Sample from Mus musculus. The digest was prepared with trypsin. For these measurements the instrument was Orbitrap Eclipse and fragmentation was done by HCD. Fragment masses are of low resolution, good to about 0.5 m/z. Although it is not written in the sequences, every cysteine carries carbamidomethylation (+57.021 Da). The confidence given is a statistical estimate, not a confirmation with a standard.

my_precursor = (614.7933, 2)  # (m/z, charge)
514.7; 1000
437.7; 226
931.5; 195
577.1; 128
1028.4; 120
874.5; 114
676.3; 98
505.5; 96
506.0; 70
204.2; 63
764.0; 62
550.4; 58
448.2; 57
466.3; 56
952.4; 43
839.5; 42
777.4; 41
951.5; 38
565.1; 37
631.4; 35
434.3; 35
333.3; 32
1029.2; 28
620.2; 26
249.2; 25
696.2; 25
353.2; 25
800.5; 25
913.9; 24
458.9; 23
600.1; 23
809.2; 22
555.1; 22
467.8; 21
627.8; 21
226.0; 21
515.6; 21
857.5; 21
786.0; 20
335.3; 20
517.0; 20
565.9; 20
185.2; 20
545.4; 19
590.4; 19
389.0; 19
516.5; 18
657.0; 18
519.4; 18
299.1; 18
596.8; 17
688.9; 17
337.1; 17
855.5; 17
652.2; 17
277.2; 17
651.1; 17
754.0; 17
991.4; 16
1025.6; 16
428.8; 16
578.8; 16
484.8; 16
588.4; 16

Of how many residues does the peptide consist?
Residue count: 12.

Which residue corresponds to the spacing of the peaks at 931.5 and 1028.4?
The observed gap, 96.9, agrees with the residue mass of proline (P), 97.1.

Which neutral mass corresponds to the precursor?
Take the m/z, subtract 1.00728, multiply what remains by 2, and you get 1227.572 Da.

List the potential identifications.
EAPGPTVEDASR
Reliability: 0.99

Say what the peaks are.
333.3 (y3); 434.3 (b5-H2O); 437.7 (y8++); 448.2 (y4); 466.3 (y9++); 514.7 (y10++); 550.4 (y11++); 577.1 (y5); 676.3 (y6); 777.4 (y7); 857.5 (y8-NH3); 874.5 (y8); 931.5 (y9); 1028.4 (y10)